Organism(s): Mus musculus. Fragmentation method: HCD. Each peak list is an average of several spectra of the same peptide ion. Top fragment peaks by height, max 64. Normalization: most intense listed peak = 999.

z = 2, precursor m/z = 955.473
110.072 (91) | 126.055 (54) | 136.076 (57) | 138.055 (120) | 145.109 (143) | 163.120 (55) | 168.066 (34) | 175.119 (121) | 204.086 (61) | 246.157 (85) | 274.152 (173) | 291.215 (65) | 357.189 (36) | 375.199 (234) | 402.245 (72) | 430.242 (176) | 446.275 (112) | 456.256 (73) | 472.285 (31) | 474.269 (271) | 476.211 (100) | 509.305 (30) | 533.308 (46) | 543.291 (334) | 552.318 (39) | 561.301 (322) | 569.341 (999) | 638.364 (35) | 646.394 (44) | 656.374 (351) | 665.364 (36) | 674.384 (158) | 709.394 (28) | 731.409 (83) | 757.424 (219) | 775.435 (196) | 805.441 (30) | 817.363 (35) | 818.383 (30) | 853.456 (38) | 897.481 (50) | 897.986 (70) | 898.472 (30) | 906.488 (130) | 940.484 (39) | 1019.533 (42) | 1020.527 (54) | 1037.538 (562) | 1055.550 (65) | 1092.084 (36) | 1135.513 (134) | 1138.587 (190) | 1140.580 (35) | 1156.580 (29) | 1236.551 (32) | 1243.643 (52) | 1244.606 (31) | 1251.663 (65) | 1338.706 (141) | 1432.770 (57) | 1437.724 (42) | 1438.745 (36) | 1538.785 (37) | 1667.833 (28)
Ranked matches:
1. [+144.1021]-ETVSLTPSGSAS[+79.9663]PPSLR	very strong
Modified residues: an iTRAQ 4-plex tag on the N-terminus and phosphorylation on S12
Calculated mass: 1908.9316 Da
Bonds covered: 9 of 16
Protein: IQ domain-containing protein E (Iqce, Q6PCQ0)
Organism: Mus musculus
Residues whose order the peaks leave open: P7-S12, P14-L16
Ion assignments: y5 = 569.341; y11-H3PO4 = 1037.538; b5-H2O = 656.374; b4-H2O = 543.291; b4 = 561.301; b3 = 474.269; b2 = 375.199; b6-H2O = 757.424; b6 = 775.435; y12-H3PO4 = 1138.587; b1 = 274.152; b5 = 674.384; whole tag = 145.109; y14-H3PO4 = 1338.706; y11 = 1135.513; prec-H3PO4²⁺ = 906.488; y1 = 175.119; a3 = 446.275; a1 = 246.157; b3-H2O = 456.256; y13-H3PO4 = 1251.663; a4 = 533.308; a5 = 646.394; b14-H3PO4 = 1437.724; y10-H3PO4 = 940.484; y5-NH3 = 552.318; y9-H3PO4 = 853.456; b2-H2O = 357.189; b14-H3PO4 iso1 = 1438.745; y6-H3PO4 = 638.364; y12 = 1236.551; y4 = 472.285; y7-H3PO4 = 709.394